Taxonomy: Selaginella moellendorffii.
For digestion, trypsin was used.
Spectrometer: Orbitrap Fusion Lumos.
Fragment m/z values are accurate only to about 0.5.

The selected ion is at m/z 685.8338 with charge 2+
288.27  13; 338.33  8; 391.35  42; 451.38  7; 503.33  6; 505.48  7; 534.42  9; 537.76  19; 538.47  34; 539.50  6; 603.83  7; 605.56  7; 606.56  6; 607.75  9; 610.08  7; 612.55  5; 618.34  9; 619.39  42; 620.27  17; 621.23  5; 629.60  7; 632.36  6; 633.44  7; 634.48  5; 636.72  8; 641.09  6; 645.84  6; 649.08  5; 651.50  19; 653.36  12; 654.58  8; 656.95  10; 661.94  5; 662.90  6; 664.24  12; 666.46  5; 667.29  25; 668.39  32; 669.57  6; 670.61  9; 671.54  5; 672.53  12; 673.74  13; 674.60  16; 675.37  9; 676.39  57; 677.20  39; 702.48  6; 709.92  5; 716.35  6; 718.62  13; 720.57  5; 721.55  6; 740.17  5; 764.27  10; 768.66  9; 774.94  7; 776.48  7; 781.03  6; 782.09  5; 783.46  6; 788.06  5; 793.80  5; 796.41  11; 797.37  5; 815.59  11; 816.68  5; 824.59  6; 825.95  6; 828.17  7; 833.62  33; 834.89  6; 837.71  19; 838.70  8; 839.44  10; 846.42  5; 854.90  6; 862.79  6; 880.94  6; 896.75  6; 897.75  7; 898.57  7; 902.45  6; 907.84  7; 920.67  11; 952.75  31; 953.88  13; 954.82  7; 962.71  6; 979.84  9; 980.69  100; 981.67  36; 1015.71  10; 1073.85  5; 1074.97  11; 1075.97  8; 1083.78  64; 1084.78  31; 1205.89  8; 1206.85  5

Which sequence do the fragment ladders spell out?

Precursor record: m/z 685.8338 | charge 2+ | neutral mass 1369.653 Da.

From a start of water plus a proton (19.018), the y ions read from the C-terminal end:
y2 338.33: +319.31 = perhaps R + Y (order unknown)
y4 538.47: +200.14 = perhaps A + E, or C + P, or L/I + S, or T + V (order unknown)
y5 651.50: +113.03 = L/I
y6 837.71: +186.21 = W
y7 952.75: +115.04 = D
y8 1083.78: +131.03 = M
Taking the last y ion from MH+ leaves 286.88 = perhaps M + R, or T + W (order unknown)

b series read N-terminus first; origin at a proton (1.007):
b2 288.27: +287.26 = perhaps M + R, or T + W (order unknown)
b4 534.42: +246.15 = perhaps D + M, or F + V, or M(+15.99) + V (order unknown)
b5 720.57: +186.15 = W
b6 833.62: +113.05 = L/I
b7 920.67: +87.05 = S
Last b ion to MH+ minus water: 431.98 = a gap, left open

Given the precursor mass, the b ion at 920.67 and the y ion at 338.33 break bonds that are 112.67 apart: L/I

Reading, N- to C-terminus: [287.26]MDWLSL[319.31] (unresolved stretches are given as masses). Leu and Ile weigh the same, so both are written L.

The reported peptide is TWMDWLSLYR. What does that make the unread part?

TW accounts for the 287.26 gap (calc. 287.127).
YR accounts for the 319.31 gap (calc. 319.164).
Total: 1369.649 Da calculated, 1369.653 Da from the precursor.

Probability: 0.99
What each peak is: {"y8": 1083.78, "precursor-H2O^2": 676.39, "a3": 391.35, "y4": 538.47, "b6": 833.62, "y7": 952.75, "y8 iso1": 1084.78, "y6": 837.71, "y5": 651.50, "y7 iso1": 953.88, "b2": 288.27, "b7": 920.67, "b6-H2O": 815.59, "b8-H2O": 1015.71, "b4": 534.42, "y2": 338.33, "y6 iso1": 838.70, "y4 iso1": 539.50, "b5-H2O": 702.48, "b6-H2O iso1": 816.68, "b5": 720.57}